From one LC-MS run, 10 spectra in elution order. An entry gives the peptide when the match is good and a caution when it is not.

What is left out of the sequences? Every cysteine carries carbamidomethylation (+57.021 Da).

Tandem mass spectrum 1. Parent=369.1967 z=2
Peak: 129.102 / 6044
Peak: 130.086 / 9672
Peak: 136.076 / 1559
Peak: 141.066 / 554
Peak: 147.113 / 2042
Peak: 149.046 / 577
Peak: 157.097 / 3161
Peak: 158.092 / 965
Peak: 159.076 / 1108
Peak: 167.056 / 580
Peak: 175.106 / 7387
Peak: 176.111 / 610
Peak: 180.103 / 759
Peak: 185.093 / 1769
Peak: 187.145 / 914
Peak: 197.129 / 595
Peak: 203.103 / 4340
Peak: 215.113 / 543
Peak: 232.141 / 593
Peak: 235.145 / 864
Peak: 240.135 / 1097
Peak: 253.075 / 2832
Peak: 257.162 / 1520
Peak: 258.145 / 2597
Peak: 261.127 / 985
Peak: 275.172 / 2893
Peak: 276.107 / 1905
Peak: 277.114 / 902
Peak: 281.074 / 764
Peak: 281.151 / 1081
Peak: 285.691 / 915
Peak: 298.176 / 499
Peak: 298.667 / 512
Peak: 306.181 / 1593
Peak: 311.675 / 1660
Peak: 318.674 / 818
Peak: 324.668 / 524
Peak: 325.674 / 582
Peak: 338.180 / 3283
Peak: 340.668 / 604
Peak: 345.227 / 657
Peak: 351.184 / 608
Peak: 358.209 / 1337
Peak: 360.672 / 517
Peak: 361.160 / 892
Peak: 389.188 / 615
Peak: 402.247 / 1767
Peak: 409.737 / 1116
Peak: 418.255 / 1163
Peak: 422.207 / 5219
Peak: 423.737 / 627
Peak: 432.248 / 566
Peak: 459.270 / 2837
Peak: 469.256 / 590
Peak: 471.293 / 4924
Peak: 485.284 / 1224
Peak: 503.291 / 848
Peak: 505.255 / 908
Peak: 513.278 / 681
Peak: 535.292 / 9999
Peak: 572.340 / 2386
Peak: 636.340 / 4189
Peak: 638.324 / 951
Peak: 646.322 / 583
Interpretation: TTLGSMK
Estimated probability: 55%
Annotated peaks: y5 (535.29); y1-NH3 (130.09); a2 (175.11); y1-H2O (129.10); y4 (422.21); b2 (203.10); y6 (636.34); internal-LGS (258.15); y1 (147.11); b2-H2O (185.09); internal-LGS-H2O (240.14); y2-NH3 (261.13); y6 2+ (318.67); internal-LGSM (389.19); a2 iso1 (176.11); b3-H2O (298.18)

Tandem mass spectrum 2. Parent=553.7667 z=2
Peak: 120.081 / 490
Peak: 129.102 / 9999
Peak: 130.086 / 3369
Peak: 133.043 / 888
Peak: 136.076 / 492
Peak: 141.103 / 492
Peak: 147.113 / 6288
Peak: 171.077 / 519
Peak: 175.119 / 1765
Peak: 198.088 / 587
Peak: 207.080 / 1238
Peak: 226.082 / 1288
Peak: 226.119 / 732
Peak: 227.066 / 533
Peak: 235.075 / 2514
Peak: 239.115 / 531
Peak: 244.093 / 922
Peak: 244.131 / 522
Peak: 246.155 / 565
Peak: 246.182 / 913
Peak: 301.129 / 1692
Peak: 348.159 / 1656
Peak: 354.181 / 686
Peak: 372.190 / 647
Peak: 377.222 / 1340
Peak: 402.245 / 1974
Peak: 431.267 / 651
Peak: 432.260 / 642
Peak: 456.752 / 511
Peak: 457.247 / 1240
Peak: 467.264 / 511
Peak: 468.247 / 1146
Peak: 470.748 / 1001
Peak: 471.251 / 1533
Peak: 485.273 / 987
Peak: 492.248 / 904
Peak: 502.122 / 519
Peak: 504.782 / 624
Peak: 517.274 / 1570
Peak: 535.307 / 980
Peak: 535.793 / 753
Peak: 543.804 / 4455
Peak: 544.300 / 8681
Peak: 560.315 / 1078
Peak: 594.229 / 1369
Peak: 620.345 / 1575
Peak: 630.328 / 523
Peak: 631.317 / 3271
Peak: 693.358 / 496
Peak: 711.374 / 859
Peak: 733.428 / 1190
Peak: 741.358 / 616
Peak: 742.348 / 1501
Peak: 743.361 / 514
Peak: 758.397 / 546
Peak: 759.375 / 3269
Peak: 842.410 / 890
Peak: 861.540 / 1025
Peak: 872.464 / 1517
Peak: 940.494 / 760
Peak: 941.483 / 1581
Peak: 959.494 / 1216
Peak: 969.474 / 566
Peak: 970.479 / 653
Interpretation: none found

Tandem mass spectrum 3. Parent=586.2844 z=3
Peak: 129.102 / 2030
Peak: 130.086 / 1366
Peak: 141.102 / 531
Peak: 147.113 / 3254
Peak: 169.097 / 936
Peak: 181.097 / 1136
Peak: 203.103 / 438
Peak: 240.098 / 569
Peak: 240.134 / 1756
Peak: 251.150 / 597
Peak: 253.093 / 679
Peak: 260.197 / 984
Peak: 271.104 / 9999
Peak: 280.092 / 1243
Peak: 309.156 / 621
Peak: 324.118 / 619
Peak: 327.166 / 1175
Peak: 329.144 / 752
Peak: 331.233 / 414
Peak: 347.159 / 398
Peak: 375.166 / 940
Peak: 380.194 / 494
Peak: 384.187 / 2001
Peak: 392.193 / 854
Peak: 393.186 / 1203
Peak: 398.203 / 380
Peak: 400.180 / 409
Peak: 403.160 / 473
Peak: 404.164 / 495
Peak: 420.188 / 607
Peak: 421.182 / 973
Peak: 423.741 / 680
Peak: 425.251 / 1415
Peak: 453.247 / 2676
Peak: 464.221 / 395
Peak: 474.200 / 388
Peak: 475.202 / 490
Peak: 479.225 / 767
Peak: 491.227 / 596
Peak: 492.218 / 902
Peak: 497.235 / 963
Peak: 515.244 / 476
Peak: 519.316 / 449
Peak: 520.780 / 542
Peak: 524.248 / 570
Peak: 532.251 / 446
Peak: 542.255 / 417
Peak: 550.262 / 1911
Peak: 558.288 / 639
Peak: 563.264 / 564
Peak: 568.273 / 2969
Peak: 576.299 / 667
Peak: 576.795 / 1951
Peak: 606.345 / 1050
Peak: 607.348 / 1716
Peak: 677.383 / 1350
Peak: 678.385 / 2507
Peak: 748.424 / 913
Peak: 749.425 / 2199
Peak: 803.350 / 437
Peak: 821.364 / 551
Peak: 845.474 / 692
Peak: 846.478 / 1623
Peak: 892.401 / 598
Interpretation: unidentified

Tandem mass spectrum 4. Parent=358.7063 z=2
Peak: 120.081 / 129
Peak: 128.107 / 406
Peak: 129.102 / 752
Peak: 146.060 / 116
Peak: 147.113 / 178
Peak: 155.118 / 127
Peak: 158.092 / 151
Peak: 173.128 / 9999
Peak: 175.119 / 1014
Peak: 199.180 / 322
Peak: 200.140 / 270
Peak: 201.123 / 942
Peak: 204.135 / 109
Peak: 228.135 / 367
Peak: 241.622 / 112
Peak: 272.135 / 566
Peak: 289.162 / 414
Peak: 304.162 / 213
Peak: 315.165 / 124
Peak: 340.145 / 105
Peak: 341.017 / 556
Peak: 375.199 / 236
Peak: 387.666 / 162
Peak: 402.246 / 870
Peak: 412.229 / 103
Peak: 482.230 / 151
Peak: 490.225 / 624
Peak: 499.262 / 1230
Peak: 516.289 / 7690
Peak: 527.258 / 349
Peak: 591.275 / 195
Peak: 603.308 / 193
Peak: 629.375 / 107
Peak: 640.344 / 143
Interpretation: unidentified

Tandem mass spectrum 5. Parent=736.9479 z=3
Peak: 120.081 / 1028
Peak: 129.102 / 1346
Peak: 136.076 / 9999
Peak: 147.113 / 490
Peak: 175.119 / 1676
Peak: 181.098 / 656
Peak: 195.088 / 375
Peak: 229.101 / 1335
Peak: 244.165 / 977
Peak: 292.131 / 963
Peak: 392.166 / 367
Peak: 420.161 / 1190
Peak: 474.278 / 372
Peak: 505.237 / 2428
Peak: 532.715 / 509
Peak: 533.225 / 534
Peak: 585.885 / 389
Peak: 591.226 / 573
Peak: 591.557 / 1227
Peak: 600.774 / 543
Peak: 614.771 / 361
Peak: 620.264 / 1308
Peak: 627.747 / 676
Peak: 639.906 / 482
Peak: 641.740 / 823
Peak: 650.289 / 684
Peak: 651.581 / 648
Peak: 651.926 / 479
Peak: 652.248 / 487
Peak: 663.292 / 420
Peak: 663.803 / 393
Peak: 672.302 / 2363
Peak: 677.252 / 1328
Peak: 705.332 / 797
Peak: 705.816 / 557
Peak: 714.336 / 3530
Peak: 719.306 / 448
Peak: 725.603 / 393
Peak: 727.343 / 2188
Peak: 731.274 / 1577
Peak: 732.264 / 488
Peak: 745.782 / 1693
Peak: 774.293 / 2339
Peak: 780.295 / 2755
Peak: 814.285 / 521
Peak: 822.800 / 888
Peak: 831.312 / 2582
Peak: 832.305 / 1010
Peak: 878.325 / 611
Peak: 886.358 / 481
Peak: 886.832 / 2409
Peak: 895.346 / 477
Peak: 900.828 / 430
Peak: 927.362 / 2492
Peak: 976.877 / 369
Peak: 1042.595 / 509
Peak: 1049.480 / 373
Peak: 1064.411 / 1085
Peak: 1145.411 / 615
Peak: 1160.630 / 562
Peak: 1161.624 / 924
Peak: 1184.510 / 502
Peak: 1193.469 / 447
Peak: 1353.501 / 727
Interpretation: not identified

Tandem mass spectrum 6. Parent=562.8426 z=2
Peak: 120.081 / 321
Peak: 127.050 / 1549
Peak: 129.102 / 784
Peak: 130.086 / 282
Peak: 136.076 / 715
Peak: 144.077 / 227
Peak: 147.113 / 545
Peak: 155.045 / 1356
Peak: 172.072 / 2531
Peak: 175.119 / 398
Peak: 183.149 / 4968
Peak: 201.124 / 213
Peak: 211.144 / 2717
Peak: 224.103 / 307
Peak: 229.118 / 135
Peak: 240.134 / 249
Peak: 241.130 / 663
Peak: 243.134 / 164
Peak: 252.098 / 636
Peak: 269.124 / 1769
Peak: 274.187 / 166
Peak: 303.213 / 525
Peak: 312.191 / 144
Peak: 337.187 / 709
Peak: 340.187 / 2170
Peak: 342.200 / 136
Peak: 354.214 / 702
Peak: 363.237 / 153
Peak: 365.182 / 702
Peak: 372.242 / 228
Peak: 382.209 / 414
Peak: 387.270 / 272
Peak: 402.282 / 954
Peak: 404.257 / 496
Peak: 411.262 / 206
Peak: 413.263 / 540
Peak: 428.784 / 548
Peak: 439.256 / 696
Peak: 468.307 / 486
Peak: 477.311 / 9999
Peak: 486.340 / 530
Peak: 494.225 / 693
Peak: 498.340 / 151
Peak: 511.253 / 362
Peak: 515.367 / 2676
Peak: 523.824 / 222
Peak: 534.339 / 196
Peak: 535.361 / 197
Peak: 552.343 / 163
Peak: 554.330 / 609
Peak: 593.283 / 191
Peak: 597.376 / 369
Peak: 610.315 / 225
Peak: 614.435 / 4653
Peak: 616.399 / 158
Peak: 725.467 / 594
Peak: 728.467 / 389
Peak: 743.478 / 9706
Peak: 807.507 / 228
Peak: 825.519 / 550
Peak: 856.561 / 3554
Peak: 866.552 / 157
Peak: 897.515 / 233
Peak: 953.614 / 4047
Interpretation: unassigned

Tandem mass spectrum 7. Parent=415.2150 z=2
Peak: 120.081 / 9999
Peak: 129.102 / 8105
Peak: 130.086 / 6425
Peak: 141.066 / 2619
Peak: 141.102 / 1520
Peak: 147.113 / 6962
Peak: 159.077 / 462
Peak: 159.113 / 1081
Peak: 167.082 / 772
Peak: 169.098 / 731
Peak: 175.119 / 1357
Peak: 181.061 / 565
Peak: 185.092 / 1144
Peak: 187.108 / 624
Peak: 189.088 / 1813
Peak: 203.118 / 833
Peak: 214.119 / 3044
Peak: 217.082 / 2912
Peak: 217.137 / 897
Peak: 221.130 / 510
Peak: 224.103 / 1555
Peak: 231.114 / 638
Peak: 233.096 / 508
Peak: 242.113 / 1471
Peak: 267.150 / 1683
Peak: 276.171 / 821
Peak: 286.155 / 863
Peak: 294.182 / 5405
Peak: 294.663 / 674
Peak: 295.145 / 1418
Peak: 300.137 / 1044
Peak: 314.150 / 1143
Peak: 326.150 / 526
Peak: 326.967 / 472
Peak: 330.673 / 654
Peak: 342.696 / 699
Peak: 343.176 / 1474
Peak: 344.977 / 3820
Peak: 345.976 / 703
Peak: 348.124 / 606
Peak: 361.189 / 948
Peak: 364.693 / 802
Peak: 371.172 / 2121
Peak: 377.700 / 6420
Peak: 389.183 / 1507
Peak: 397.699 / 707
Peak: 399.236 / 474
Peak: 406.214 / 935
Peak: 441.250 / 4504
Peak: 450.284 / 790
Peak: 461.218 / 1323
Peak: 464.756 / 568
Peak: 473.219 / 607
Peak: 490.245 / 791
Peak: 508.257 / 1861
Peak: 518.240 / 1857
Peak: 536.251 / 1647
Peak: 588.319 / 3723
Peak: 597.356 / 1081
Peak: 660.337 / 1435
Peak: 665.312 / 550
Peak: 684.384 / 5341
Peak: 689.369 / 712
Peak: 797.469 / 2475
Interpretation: unassigned

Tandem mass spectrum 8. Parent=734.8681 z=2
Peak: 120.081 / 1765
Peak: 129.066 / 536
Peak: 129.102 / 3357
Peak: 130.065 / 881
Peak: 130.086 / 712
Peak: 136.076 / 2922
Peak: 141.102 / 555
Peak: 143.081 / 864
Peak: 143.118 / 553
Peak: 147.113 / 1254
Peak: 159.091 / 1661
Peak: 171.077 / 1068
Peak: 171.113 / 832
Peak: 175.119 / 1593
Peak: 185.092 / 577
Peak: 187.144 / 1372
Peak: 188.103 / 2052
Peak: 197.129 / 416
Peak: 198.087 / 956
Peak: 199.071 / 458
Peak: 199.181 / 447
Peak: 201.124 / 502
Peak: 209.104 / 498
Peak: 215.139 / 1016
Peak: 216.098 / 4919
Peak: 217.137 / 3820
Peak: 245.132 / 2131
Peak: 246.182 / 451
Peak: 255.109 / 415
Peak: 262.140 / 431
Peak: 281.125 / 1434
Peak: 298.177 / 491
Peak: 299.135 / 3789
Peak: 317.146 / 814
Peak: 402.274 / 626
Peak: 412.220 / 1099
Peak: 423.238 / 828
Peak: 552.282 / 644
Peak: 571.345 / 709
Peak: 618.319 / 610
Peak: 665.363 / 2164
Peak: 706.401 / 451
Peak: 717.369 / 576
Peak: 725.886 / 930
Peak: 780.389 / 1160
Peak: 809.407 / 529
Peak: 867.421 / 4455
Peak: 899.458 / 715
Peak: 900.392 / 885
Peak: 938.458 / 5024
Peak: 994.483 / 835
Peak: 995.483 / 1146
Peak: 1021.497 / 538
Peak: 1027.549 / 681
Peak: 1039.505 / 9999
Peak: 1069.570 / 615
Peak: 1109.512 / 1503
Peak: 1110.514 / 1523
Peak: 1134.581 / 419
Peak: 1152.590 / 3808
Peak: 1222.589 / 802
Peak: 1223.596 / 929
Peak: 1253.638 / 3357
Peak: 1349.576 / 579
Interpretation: no reliable match
Some peaks fit a peptide that may have been co-isolated: MLIDGQEYDGVVK/2 at m/z 733.86, with y1 (147.11); b2 (245.13); y2 (246.18); y4 (402.27); y7 (809.41); y9 (994.48); y10 (1109.51); y11 (1222.59)

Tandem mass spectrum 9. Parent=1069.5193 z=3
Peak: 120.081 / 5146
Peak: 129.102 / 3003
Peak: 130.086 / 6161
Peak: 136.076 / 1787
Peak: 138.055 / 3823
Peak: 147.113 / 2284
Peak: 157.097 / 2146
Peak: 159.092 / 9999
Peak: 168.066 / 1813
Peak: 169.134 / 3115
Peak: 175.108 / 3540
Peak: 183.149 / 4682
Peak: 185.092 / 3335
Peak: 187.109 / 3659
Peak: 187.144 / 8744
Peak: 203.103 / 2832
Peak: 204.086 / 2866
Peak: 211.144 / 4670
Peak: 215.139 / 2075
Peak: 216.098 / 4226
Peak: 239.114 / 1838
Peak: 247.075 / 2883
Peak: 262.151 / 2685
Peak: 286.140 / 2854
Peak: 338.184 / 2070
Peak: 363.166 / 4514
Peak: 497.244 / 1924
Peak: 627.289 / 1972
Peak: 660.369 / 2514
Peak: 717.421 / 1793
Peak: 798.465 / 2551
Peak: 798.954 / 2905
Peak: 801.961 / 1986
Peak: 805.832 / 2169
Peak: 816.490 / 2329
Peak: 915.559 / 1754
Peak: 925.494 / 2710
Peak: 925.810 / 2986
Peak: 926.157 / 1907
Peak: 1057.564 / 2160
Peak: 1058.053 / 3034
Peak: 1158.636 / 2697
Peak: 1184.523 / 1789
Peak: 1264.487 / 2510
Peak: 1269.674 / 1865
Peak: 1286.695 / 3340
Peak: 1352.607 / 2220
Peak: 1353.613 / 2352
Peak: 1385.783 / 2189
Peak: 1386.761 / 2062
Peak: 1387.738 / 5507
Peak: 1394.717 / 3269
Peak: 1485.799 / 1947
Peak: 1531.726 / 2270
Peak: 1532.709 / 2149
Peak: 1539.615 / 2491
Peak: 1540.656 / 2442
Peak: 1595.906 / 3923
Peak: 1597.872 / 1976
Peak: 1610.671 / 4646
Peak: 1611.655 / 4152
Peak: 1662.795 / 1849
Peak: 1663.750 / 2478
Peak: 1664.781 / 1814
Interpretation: unknown
Some peaks fit a peptide that may have been co-isolated: TSSEAFHSCEQFQAPLVQNEVVQTLEVK/3 at m/z 1069.19, with y1 (147.11); y10 (1158.64); b11 (1264.49); y11 (1286.70); b13 (1539.62); y14 (1595.91)

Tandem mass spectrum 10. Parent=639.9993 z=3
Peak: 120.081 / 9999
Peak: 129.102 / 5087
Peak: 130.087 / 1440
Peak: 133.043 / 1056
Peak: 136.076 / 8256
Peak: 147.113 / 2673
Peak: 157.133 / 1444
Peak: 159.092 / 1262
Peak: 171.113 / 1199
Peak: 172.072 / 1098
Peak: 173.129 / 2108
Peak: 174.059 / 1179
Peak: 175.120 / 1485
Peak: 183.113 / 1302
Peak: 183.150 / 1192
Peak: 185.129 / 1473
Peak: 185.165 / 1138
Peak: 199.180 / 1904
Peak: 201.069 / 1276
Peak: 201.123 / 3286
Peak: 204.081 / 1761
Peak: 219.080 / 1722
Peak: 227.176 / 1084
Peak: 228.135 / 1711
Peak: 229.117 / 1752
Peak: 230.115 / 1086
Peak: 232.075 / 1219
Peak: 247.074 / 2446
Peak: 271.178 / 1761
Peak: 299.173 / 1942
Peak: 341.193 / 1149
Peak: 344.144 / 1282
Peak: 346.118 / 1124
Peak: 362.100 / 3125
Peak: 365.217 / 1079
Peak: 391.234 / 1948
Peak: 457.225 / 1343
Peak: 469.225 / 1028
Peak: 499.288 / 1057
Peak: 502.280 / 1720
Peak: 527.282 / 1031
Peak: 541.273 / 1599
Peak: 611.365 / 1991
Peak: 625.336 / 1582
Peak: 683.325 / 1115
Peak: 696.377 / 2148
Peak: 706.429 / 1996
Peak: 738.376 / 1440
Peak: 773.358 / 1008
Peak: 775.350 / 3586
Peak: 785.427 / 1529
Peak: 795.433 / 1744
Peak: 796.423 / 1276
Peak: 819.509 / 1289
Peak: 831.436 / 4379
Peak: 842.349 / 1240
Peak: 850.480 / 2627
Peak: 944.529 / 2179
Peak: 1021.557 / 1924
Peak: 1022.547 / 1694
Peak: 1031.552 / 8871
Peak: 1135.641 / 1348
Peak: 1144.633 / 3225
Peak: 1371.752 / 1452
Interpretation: none found

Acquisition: Species sampled: Dicentrarchus labrax. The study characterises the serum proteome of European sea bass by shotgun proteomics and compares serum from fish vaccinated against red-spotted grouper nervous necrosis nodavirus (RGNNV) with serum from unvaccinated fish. The sample: material: blood serum. Proteins were cut into peptides with trypsin. Instrument | Orbitrap Exploris 480.